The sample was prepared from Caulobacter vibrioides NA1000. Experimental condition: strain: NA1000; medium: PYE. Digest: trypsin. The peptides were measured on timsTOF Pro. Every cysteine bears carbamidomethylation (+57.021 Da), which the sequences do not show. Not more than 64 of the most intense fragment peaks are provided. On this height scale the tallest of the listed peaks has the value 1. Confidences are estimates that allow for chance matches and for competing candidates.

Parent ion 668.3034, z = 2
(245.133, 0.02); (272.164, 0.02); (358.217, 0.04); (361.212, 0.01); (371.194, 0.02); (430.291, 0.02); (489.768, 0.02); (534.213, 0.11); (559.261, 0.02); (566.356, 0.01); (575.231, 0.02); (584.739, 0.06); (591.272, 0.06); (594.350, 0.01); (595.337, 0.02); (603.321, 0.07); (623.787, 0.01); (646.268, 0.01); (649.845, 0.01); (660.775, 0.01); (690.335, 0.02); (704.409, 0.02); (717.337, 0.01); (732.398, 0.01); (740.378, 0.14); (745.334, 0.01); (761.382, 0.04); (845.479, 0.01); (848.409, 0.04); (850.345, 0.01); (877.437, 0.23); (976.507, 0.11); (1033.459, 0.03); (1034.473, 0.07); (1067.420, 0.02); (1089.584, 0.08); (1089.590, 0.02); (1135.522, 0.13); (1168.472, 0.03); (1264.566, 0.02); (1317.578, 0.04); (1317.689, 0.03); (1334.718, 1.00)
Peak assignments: 1135.522 [y(10)], 1034.473 [y(9)], 591.272 [y(4)], 848.409 [y(7)], 761.382 [y(6)], 1264.566 [y(11)], 559.261 [y(10)-H2O^2], 575.231 [b(6)], 690.335 [y(5)], 623.787 [y(11)-H2O^2], 646.268 [b(7)], 745.334 [b(8)], 717.337 [a(8)]
Candidate sequences:
1) AETGESAVFCHK (99%)
Chemical formula: C56H86N16O20S
Precursor mass error: -0.2 ppm
Share of listed intensity explained: 18%
Cleavage: one end was not made by the enzyme
Residues the ladder does not order: G4-E5, F9-K12